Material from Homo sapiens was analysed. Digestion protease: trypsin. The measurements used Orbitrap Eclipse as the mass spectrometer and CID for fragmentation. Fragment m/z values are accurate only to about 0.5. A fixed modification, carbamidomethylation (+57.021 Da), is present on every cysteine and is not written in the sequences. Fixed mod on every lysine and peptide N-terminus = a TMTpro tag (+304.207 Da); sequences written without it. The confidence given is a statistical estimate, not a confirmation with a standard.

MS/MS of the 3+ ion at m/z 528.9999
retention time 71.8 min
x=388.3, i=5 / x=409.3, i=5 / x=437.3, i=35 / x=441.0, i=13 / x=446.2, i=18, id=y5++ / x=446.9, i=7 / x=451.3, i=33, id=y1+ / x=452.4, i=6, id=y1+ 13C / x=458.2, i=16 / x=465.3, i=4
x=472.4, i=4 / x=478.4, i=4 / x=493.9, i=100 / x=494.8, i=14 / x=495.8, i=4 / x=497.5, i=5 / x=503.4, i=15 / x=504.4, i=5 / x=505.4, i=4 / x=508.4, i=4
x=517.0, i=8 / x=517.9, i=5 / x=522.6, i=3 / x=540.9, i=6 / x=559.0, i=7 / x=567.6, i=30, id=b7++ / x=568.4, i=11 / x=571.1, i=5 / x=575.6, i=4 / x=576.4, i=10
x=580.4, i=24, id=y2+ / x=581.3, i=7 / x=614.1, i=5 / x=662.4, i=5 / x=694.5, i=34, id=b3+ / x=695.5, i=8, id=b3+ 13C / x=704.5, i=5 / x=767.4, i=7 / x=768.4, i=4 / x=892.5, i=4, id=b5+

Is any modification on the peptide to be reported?
No modification to report.

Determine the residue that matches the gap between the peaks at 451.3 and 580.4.
Subtraction gives 129.1, which matches the residue mass of glutamate (E) (129.0).

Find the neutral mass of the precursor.
Multiplying (m/z − 1.00728) by 3 gives a neutral mass of 1583.978 Da.

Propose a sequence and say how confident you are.
  YILPTLEK - 99%

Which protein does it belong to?
Caspase activity and apoptosis inhibitor 1 (CAAP1, Q9H8G2), residues 105 to 112.

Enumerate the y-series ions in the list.
y1, y2 and y5.

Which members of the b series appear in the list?
b3, b5 and b7.